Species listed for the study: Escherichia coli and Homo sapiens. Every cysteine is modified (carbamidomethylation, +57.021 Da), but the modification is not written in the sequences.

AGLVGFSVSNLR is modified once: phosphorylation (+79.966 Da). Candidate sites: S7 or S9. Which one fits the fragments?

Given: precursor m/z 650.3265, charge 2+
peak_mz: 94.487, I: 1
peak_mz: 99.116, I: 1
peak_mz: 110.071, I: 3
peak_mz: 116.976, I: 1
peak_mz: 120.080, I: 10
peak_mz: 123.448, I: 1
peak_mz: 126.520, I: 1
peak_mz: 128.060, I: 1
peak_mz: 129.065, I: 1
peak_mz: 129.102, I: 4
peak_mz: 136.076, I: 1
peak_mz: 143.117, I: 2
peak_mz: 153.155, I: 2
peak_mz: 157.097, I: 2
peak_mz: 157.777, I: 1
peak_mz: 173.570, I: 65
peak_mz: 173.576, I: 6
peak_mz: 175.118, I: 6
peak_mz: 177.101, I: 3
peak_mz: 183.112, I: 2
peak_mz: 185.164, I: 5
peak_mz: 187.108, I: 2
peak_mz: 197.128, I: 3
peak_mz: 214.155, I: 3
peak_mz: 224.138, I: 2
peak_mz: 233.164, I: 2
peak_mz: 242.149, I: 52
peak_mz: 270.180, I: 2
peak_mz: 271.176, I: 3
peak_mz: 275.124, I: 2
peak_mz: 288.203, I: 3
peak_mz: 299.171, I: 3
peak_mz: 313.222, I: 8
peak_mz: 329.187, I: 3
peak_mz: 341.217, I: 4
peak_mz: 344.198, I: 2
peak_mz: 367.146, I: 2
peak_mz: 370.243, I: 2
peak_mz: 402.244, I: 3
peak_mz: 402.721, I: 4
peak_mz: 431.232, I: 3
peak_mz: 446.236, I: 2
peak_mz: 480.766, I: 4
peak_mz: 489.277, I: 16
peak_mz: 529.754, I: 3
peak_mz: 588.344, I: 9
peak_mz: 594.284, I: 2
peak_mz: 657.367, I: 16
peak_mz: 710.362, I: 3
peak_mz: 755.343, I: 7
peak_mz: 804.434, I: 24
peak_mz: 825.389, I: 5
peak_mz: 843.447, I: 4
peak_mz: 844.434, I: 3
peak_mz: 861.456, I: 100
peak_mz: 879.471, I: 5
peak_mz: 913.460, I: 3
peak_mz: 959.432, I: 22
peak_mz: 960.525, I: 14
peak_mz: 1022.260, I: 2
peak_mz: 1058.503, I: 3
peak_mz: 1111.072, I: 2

Checked against y4 at 489.277 and y5 at 588.344: S7 fits, no fit for S9. The modified residue is S7: AGLVGFS[+79.9663]VSNLR.

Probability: 99%
Explained peaks: {"175.118": "y1", "288.203": "y2", "402.244": "y3", "489.277": "y4", "588.344": "y5", "755.343": "y6", "959.432": "y8", "1058.503": "y9", "529.754": "y9^2+", "129.065": "b2", "242.149": "b3", "341.217": "b4", "271.176": "y2-NH3", "657.367": "y6-H3PO4", "329.187": "y6-H3PO4^2+", "804.434": "y7-H3PO4", "402.721": "y7-H3PO4^2+", "861.456": "y8-H3PO4", "431.232": "y8-H3PO4^2+", "960.525": "y9-H3PO4", "480.766": "y9-H3PO4^2+", "224.138": "b3-H2O", "214.155": "a3", "313.222": "a4", "129.102": "internal-VG-CO", "157.097": "internal-VG", "187.108": "internal-VS", "270.180": "internal-GLV", "120.080": "imm(F)"}